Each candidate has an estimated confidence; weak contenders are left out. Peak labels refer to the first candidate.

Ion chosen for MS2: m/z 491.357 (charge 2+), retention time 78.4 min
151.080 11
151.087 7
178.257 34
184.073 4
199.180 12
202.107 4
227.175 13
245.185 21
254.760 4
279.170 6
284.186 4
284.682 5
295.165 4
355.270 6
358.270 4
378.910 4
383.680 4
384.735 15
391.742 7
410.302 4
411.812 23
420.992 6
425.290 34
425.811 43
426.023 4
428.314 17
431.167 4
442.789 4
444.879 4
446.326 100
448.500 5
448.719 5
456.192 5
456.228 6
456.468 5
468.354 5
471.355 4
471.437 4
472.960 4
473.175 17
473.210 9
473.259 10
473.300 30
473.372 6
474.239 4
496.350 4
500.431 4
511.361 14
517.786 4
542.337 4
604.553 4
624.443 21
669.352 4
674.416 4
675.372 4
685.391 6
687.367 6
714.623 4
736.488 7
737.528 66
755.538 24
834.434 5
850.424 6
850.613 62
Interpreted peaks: 737.528 -> b7, 850.613 -> b8, 425.811 -> b8++, 755.538 -> y7, 245.185 -> y2, 624.443 -> b6, 511.361 -> b5, 227.175 -> b2, 199.180 -> a2, 355.270 -> b3, 358.270 -> y3, 471.355 -> y4
First choice: ILKGVILLI (secure, 98%)
Explained intensity: 37%
Cleavages seen: 6 of 8
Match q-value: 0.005
Protein match: Eukaryotic translation initiation factor 4 gamma 2 (EIF4G2, P78344)
Location: 110-118
Protein's organism: Homo sapiens
Residues the ladder does not order: G4-V5

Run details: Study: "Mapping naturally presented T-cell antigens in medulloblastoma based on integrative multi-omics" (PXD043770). The sample analysed here came from Homo sapiens. Conditions of this sample: material: brain tumor tissue; clinical group: medulloblastoma; extract: HLA class I immunoprecipitation (W6/32). Digestion enzyme: none used. Spectra from Orbitrap Fusion Lumos, fragmentation method CID.